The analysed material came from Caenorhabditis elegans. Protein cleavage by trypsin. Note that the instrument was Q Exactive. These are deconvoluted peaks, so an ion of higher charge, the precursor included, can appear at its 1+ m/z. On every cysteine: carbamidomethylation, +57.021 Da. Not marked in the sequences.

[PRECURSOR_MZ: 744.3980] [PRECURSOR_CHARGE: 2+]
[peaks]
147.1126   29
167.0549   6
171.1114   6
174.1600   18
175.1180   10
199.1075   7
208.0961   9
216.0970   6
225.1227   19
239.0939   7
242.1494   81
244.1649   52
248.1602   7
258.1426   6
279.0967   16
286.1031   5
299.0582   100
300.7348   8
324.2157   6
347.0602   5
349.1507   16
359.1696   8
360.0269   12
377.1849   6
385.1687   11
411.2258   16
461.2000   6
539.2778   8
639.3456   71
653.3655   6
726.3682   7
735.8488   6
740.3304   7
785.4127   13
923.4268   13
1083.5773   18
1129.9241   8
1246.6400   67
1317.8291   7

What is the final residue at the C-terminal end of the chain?
It is lysine (K).

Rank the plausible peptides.
LQYGQIFVQYTK
P(correct): 99%

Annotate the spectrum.
147.1126 (y1) | 225.1227 (b2-NH3) | 242.1494 (b2) | 248.1602 (y2) | 349.1507 (internal QYG) | 411.2258 (y3) | 539.2778 (y4) | 785.4127 (y6) | 1083.5773 (y9) | 1246.6400 (y10)